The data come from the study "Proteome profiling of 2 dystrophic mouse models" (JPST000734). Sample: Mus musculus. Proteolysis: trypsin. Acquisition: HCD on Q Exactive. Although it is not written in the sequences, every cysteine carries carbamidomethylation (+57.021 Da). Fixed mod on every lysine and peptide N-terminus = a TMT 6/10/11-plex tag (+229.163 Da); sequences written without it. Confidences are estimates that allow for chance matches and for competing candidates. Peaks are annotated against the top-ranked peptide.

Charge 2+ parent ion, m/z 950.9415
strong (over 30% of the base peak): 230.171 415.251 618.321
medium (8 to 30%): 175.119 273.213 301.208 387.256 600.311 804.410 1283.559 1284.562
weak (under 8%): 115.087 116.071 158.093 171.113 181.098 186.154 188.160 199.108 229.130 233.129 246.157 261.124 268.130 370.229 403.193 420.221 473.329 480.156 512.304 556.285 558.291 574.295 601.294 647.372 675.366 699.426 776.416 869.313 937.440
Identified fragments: 175.119 y1 +R | 246.157 y2 +A | 420.221 y4 +SS | 618.321 y6 +PT | 937.440 y9 +GFD | 301.208 b1 +A | 415.251 b2 +N | 512.304 b3 +P | 675.366 b4 +Y | 804.410 b5 +E | 1283.559 b9 | 158.093 y1-NH3 | 229.130 y2-NH3 | 403.193 y4-NH3 | 600.311 y6-H2O | 601.294 y6-NH3 | 273.213 a1 | 387.256 a2 | 647.372 a4 | 776.416 a5 | 171.113 int PT-CO | 181.098 int PT-H2O | 199.108 int PT | 233.129 int PY-CO | 261.124 int PY | 480.156 int CGFD | 230.171 cleaved tag | 1284.562 b9+i
Call: ANPYECGFDPTSSAR (0.99)
Chemical formula: C78[13C]4H122N21[15N]O28S
Theoretical neutral mass: 1899.8624 Da
Explained intensity: 88%
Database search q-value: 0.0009
Precursor neutral mass: 1899.868 Da
Residues the ladder does not order: G7-D9, P10-T11